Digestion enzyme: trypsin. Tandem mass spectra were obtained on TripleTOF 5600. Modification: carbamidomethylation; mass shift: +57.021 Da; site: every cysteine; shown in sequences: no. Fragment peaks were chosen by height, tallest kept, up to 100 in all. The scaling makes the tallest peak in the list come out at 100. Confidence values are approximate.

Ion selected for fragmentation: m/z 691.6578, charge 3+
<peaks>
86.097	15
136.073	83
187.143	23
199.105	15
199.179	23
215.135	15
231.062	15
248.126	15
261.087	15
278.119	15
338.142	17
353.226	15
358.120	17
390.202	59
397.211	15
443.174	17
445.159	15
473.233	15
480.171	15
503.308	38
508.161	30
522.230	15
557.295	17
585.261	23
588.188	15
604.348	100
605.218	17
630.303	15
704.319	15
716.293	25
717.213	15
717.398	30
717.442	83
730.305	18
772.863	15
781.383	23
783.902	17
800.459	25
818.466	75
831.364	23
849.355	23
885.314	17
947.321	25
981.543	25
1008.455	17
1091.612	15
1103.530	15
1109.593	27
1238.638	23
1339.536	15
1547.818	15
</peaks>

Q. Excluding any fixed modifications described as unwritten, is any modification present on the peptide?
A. None to report.

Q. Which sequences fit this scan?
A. DDYNPETEQYTLTISQR (confidence 0.90)

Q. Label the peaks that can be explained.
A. imm L/I = 86.10 | imm Y = 136.07 | b2 = 231.06 | y3 = 390.20 | a4 = 480.17 | b4 = 508.16 | b5-NH3 = 588.19 | y5 = 604.35 | b5 = 605.22 | y7-H2O = 800.46 | y7 = 818.47 | b8-NH3 = 947.32 | y8 = 981.54 | y9 = 1109.59 | y10 = 1238.64

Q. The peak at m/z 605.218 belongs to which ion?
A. m/z 605.218 corresponds to b5, i.e. the first 5 residues (DDYNP), charge 1+.

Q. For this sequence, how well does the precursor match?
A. The calculated m/z comes out at 691.6518, for an error of +8.7 ppm.